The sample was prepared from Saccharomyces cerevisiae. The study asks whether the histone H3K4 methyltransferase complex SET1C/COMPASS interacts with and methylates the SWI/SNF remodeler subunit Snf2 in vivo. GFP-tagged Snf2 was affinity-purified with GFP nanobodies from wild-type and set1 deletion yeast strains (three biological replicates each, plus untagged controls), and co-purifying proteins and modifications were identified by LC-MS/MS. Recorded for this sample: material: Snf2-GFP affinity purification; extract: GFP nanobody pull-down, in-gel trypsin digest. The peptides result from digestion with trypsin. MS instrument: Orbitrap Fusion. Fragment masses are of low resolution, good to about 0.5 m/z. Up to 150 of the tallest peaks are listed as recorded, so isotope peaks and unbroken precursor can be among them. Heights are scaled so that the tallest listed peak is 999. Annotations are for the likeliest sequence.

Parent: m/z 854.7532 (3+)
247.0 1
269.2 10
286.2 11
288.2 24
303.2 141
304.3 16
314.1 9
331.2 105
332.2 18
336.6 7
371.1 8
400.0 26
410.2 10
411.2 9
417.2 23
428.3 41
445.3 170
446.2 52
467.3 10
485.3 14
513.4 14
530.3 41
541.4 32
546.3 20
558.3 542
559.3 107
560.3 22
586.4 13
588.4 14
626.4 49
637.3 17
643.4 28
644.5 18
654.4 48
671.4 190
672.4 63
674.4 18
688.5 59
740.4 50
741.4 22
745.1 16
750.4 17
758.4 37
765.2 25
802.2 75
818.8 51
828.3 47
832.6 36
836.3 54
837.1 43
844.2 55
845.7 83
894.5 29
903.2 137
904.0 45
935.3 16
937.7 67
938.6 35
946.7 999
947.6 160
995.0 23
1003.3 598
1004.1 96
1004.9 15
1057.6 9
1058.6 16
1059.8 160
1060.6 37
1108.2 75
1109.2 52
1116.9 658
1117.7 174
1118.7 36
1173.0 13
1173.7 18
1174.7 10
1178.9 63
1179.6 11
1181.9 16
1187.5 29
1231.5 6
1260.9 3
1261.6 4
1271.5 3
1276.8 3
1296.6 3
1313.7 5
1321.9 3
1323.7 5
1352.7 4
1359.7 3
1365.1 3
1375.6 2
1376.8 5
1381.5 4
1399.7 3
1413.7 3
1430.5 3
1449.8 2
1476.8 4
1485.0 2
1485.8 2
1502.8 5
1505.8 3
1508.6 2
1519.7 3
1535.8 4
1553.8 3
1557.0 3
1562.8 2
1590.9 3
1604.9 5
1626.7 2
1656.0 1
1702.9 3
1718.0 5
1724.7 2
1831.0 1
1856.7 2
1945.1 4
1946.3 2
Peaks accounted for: 288.2 y2, 303.2 a2, 331.2 b2, 428.3 b3-NH3, 445.3 b3, 446.2 b3 iso1, 541.4 b4-NH3, 558.3 b4, 559.3 b4 iso1, 643.4 a5, 654.4 b5-NH3, 671.4 b5, 672.4 b5 iso1, 688.5 y12++, 740.4 b6-H2O, 758.4 b6, 802.2 y14++, 845.7 y15++, 903.2 y16++, 937.7 y17-H2O++, 946.7 y17++, 1003.3 y18++, 1059.8 y19++, 1116.9 y20++, 1187.5 b10
Top candidate: [Carbamidomethyl]-C[Carbamidomethyl]LNLISDSNINNSSVAEKEEIR (probable)
Share of listed intensity explained: 71%; Backbone bonds with an ion: 9 of 21; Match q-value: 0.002; Precursor neutral mass: 2561.238 Da